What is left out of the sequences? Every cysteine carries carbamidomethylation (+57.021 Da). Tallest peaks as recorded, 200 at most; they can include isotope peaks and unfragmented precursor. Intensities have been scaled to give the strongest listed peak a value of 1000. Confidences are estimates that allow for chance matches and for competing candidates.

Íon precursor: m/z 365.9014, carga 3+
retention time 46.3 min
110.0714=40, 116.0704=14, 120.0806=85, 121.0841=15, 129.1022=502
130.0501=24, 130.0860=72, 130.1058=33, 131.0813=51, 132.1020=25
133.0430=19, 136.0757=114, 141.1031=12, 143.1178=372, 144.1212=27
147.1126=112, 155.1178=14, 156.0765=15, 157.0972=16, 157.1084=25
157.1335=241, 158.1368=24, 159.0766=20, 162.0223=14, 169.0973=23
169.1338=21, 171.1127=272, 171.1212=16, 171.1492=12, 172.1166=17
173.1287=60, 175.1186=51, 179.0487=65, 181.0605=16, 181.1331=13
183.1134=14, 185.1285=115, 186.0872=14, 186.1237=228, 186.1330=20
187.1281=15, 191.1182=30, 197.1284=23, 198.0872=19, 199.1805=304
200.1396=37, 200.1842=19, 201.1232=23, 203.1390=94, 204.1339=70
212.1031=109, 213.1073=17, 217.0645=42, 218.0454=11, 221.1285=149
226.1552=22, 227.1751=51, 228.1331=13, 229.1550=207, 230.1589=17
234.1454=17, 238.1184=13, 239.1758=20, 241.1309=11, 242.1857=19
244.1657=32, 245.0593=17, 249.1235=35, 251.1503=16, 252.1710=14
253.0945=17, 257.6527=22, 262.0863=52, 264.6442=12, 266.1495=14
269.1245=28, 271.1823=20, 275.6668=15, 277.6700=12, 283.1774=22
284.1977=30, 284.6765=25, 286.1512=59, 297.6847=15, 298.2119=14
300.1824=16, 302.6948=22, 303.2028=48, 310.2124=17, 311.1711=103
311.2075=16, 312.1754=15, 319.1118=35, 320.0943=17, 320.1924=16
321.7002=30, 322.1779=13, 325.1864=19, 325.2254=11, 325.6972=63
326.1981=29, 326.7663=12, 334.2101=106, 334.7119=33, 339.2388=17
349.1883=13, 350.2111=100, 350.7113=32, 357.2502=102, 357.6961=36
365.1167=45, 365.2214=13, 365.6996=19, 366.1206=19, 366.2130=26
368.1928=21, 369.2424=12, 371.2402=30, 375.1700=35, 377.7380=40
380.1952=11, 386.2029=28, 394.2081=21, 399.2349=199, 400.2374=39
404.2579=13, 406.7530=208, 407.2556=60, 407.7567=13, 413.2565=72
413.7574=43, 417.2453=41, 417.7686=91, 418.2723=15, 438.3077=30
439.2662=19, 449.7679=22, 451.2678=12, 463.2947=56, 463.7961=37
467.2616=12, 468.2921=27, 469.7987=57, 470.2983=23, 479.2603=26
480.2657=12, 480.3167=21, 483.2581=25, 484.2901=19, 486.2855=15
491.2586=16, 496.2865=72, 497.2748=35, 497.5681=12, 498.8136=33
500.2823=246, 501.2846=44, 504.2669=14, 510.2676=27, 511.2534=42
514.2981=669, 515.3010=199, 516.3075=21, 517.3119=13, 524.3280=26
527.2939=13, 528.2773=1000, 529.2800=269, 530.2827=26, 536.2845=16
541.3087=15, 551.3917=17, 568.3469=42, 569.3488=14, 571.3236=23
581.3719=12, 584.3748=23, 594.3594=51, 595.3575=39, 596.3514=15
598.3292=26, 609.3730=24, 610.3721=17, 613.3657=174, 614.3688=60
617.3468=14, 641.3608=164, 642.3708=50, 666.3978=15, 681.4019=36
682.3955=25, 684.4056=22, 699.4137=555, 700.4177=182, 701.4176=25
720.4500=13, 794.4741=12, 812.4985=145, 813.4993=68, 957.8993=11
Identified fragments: 129.1022 [y(1)-H2O] | 130.0860 [y(1)-NH3] | 130.1058 [y(1)-H2O M+1] | 143.1178 [a(2)] | 144.1212 [a(2) M+1] | 147.1126 [y(1)] | 171.1127 [b(2)] | 172.1166 [b(2) M+1] | 186.1237 [y(2)-H2O] | 187.1281 [y(2)-H2O M+1] | 204.1339 [y(2)] | 257.6527 [y(5)(2+)] | 283.1774 [int GKP] | 284.1977 [b(3)] | 298.2119 [int ALI] | 303.2028 [y(3)] | 311.1711 [int PNV] | 312.1754 [int PNV M+1] | 321.7002 [y(6)(2+)] | 350.2111 [y(7)(2+)] | 350.7113 [y(7)(2+) M+1] | 368.1928 [int PNVG] | 399.2349 [y(4)-H2O] | 400.2374 [y(4)-H2O M+1] | 406.7530 [y(8)(2+)] | 407.2556 [y(8)(2+) M+1] | 407.7567 [y(8)(2+) M+2] | 417.2453 [y(4)] | 439.2662 [int KPNV] | 463.2947 [y(9)(2+)] | 463.7961 [y(9)(2+) M+1] | 497.2748 [y(5)-NH3] | 498.8136 [y(10)(2+)] | 514.2981 [y(5)] | 515.3010 [y(5) M+1] | 516.3075 [y(5) M+2] | 517.3119 [y(5) M+3] | 699.4137 [y(7)] | 700.4177 [y(7) M+1] | 701.4176 [y(7) M+2] | 812.4985 [y(8)] | 813.4993 [y(8) M+1]
Suggested sequence: VALIGKPNVGK (0.99)
Precursor error: +1.1 ppm
Explained intensity: 40%
Precursor neutral mass: 1094.682 Da

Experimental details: For digestion, trypsin was used. Mass spectrometer: Orbitrap Exploris 480. Fragmentation method: HCD.